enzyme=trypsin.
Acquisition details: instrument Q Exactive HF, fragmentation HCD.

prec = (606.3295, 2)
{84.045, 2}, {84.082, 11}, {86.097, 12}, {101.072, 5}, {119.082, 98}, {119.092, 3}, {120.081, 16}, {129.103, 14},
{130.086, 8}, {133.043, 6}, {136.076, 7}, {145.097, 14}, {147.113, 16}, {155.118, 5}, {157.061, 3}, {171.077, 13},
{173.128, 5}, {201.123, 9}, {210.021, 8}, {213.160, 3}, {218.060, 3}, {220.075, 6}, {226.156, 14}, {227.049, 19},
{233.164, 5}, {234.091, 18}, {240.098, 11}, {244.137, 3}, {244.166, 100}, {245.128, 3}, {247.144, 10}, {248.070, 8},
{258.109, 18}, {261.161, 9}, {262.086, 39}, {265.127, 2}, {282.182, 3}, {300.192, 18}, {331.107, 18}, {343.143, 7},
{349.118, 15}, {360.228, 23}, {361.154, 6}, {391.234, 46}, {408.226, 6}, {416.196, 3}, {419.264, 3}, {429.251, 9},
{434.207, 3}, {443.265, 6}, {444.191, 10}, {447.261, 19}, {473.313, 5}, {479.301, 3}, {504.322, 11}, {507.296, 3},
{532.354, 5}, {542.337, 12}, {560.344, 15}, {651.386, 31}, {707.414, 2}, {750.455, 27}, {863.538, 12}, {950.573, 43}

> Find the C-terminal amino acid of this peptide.
K, lysine.

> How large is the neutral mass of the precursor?
The neutral mass is 1210.644 Da, from (m/z − 1.00728) × 2.

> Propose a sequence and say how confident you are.
#1 TC[Carbamidomethyl]SLVFLFPK, probability 0.99

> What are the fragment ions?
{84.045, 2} ?, {84.082, 11} immonium K-NH3, {86.097, 12} immonium L/I, {101.072, 5} ?, {119.082, 98} ?, {119.092, 3} ?, {120.081, 16} immonium F, {129.103, 14} y1-H2O,
{130.086, 8} y1-NH3, {133.043, 6} immonium C(cam), {136.076, 7} ?, {145.097, 14} ?, {147.113, 16} y1, {155.118, 5} ?, {157.061, 3} ?, {171.077, 13} ?,
{173.128, 5} int(SL-CO), {201.123, 9} int(SL), {210.021, 8} ?, {213.160, 3} int(LV), {218.060, 3} ?, {220.075, 6} int(C[Carbamidomethyl]S-CO), {226.156, 14} y2-H2O, {227.049, 19} ?,
{233.164, 5} int(FL-CO), {234.091, 18} a2, {240.098, 11} ?, {244.137, 3} ?, {244.166, 100} y2, {245.128, 3} int(FP), {247.144, 10} int(VF), {248.070, 8} int(C[Carbamidomethyl]S),
{258.109, 18} ?, {261.161, 9} int(FL), {262.086, 39} b2, {265.127, 2} ?, {282.182, 3} int(SLV-H2O), {300.192, 18} int(SLV), {331.107, 18} b3-H2O, {343.143, 7} int(C[Carbamidomethyl]SL-H2O),
{349.118, 15} b3, {360.228, 23} int(LVF), {361.154, 6} int(C[Carbamidomethyl]SL), {391.234, 46} y3, {408.226, 6} int(FLF), {416.196, 3} ?, {419.264, 3} ?, {429.251, 9} ?,
{434.207, 3} ?, {443.265, 6} ?, {444.191, 10} b4-H2O, {447.261, 19} int(SLVF), {473.313, 5} int(LVFL), {479.301, 3} ?, {504.322, 11} y4, {507.296, 3} int(VFLF),
{532.354, 5} ?, {542.337, 12} ?, {560.344, 15} ?, {651.386, 31} y5, {707.414, 2} ?, {750.455, 27} y6, {863.538, 12} y7, {950.573, 43} y8

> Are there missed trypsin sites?
No.